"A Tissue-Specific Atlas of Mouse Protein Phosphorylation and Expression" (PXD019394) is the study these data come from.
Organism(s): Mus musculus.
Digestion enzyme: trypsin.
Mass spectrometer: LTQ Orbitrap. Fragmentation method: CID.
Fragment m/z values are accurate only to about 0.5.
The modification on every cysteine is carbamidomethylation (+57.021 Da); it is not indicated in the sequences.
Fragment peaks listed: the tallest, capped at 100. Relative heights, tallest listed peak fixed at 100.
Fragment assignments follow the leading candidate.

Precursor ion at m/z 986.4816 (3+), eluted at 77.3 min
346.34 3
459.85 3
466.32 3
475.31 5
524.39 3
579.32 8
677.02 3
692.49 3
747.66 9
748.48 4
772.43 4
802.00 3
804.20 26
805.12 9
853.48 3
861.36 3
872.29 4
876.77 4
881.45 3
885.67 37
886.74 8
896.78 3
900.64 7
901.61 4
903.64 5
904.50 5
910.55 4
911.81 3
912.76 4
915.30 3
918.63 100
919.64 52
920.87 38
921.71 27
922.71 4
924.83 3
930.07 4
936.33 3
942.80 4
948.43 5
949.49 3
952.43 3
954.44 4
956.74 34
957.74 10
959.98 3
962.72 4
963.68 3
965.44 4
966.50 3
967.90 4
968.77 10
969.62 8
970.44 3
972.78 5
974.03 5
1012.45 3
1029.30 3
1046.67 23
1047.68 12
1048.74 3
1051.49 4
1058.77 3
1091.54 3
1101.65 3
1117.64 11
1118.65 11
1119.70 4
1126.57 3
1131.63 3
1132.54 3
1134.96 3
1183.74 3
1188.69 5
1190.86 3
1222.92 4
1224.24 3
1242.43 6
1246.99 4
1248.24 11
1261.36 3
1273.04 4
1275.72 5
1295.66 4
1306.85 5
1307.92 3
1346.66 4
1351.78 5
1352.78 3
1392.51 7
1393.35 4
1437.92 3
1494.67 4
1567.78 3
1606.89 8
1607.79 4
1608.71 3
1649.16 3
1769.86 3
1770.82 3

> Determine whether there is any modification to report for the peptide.
Yes, it carries oxidation on M1.

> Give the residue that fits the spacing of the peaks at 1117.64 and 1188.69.
They sit 71.05 apart, and that matches alanine (A) (residue mass 71.04).

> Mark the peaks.
- 346.34: b3
- 466.32: y3
- 475.31: b4
- 579.32: y4
- 692.49: y5
- 747.66: b13^2
- 772.43: b7
- 804.20: b14^2
- 885.67: b15^2
- 918.63: y7
- 919.64: y7 M+1
- 956.74: b17^2
- 1046.67: y8
- 1047.68: y8 M+1
- 1117.64: y9
- 1188.69: y10
- 1242.43: y21^2
- 1306.85: y22^2
- 1346.66: b12
- 1351.78: y11
- 1352.78: y11 M+1
- 1606.89: b14
- 1607.79: b14 M+1
- 1769.86: b15
- 1770.82: b15 M+1

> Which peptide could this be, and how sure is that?
M[Oxidation]VVEPSLQDDSEFLYAAQPELLQYR - 0.99

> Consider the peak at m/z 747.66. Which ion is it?
m/z 747.66 is identified as b13^2, representing the first 13 residues (MVVEPSLQDDSEF), charge 2+.